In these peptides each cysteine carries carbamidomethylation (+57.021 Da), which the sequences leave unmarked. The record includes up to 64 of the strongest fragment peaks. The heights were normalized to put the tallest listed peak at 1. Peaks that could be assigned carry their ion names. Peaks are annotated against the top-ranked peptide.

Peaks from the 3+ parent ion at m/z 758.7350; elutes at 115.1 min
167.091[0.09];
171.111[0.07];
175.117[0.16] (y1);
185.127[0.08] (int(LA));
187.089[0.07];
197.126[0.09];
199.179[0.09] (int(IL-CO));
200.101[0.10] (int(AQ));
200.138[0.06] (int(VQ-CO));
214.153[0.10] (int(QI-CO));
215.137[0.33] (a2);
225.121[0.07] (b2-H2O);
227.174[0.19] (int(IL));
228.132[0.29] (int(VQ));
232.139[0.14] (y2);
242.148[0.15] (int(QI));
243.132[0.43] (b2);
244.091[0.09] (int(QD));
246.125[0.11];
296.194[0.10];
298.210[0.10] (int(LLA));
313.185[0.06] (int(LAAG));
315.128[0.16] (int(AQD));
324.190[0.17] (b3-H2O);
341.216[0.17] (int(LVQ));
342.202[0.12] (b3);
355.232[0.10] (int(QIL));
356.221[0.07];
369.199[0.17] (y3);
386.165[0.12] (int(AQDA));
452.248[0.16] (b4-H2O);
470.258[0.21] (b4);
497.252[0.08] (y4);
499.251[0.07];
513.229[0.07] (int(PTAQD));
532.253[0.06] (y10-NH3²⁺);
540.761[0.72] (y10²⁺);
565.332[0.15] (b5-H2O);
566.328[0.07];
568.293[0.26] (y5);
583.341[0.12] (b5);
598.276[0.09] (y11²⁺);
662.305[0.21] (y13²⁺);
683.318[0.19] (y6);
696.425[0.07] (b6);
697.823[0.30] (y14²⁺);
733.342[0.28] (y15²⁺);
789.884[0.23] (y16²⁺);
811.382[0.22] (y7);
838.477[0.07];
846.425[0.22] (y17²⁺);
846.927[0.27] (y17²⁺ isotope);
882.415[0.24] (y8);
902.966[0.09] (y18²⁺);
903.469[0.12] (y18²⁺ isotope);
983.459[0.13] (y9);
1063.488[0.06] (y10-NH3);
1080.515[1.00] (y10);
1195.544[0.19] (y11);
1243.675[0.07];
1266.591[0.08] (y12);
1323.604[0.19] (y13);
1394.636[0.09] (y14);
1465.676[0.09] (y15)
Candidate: ELVQILLAAGADPTAQDAQHGR, very strong, 99%
Modified residues: none; Elemental formula: C97H160N30O33; Mass error: +3.0 ppm; Intensity explained: 92%; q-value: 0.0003; Order not fixed by the main ion series: E1-L2

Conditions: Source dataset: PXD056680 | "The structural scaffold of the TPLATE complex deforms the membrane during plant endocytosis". Taxon: Arabidopsis thaliana. Cleaved with trypsin.